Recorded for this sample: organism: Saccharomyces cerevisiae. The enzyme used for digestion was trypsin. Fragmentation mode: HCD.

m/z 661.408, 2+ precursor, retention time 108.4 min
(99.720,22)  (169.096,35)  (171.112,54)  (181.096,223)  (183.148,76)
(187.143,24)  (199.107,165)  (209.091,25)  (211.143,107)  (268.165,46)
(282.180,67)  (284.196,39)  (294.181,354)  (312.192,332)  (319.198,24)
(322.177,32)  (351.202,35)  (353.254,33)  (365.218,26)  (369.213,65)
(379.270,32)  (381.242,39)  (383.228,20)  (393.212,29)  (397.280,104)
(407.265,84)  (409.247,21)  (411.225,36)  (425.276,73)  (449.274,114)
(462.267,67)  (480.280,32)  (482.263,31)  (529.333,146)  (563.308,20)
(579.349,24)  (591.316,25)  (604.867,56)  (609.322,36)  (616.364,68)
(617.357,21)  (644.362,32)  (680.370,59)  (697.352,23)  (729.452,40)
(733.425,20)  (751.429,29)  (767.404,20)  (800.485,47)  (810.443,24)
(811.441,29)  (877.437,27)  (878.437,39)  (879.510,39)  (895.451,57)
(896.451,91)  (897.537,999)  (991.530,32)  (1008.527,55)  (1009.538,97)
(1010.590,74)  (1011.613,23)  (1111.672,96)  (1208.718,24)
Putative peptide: IPTIPALSPLTAK - 0.99
Modified residues: none; Chemical formula: C62H108N14O17; Theoretical neutral mass: 1320.8017 Da; Explained intensity: 72%; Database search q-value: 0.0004; Neutral mass: 1320.801 Da; Order not fixed by the main ion series: P9-L10, T11-K13
Marked peaks:
(99.720,22)(unassigned)  (169.096,35)(int PA)  (171.112,54)(int PT-CO)  (181.096,223)(int PT-H2O)  (183.148,76)(a2)
(187.143,24)(unassigned)  (199.107,165)(int PT)  (209.091,25)(unassigned)  (211.143,107)(b2)  (268.165,46)(unassigned)
(282.180,67)(int IPA)  (284.196,39)(a3)  (294.181,354)(b3-H2O)  (312.192,332)(b3)  (319.198,24)(y3)
(322.177,32)(unassigned)  (351.202,35)(unassigned)  (353.254,33)(unassigned)  (365.218,26)(unassigned)  (369.213,65)(int PALS)
(379.270,32)(unassigned)  (381.242,39)(unassigned)  (383.228,20)(int TIPA)  (393.212,29)(unassigned)  (397.280,104)(a4)
(407.265,84)(b4-H2O)  (409.247,21)(int PTIP)  (411.225,36)(unassigned)  (425.276,73)(b4)  (449.274,114)(y9++)
(462.267,67)(unassigned)  (480.280,32)(int PTIPA)  (482.263,31)(unassigned)  (529.333,146)(y5)  (563.308,20)(unassigned)
(579.349,24)(int PALSPL)  (591.316,25)(unassigned)  (604.867,56)(y12++)  (609.322,36)(unassigned)  (616.364,68)(y6)
(617.357,21)(unassigned)  (644.362,32)(unassigned)  (680.370,59)(unassigned)  (697.352,23)(unassigned)  (729.452,40)(y7)
(733.425,20)(unassigned)  (751.429,29)(unassigned)  (767.404,20)(unassigned)  (800.485,47)(y8)  (810.443,24)(unassigned)
(811.441,29)(unassigned)  (877.437,27)(unassigned)  (878.437,39)(unassigned)  (879.510,39)(unassigned)  (895.451,57)(unassigned)
(896.451,91)(unassigned)  (897.537,999)(y9)  (991.530,32)(unassigned)  (1008.527,55)(unassigned)  (1009.538,97)(unassigned)
(1010.590,74)(unassigned)  (1011.613,23)(unassigned)  (1111.672,96)(y11)  (1208.718,24)(y12)